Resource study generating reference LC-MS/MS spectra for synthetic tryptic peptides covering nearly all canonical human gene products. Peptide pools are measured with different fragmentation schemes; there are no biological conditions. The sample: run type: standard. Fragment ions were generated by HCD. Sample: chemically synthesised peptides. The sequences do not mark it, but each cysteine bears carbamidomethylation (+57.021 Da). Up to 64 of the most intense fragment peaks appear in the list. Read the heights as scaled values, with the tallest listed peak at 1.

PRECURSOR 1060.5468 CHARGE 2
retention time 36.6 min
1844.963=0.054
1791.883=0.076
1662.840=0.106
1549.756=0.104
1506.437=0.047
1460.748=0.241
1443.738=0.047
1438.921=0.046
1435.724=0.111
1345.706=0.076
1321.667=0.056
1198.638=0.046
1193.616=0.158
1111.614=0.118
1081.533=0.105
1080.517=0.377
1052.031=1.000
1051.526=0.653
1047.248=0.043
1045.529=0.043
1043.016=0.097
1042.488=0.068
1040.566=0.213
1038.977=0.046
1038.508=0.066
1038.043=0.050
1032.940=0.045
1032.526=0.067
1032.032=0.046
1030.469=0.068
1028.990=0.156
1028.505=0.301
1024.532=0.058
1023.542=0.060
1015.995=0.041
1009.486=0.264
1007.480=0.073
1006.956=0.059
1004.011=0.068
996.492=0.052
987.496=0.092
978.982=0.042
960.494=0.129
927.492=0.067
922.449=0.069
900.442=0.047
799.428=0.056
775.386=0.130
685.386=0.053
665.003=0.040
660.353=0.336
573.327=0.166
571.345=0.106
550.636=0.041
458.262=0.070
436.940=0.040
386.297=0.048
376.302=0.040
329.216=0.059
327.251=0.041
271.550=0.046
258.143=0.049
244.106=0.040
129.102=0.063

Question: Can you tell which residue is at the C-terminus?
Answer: Lysine, K.

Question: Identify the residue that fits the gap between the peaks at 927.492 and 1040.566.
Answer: Observed 113.074, residue mass 113.084, matched to leucine or isoleucine (L/I).

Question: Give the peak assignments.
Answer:
573.327 y5
660.353 y6
775.386 y7
922.449 y8
1009.486 y9
1080.517 y10
1193.616 y11
1321.667 y12
1435.724 y13
1549.756 y14
1662.840 y15
1791.883 y16
960.494 y17++
1004.011 y18++
329.216 b3
458.262 b4
571.345 b5
685.386 b6
799.428 b7
927.492 b8
1040.566 b9
1111.614 b10
1198.638 b11
1345.706 b12
1460.748 b13
1844.963 b17
987.496 b18++
129.102 y1-H2O
258.143 y2-H2O
1023.542 b9-NH3
1443.738 b13-NH3
978.982 b18-NH3++
1051.526 prec-H2O++
1052.031 prec-NH3++

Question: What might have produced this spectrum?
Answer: LSKELNNQIASFDSPSLEK, 99%

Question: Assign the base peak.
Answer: What appears at m/z 1052.031 is prec-NH3++, namely the whole peptide after loss of ammonia.

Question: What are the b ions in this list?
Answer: b3, b4, b5, b6, b7, b8, b9, b10, b11, b12, b13, b17 and b18.

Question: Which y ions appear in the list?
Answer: y5, y6, y7, y8, y9, y10, y11, y12, y13, y14, y15, y16, y17 and y18.

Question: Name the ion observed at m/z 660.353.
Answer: The peak at m/z 660.353 is assigned to y6, which represents the last 6 residues (SPSLEK), charge 1+.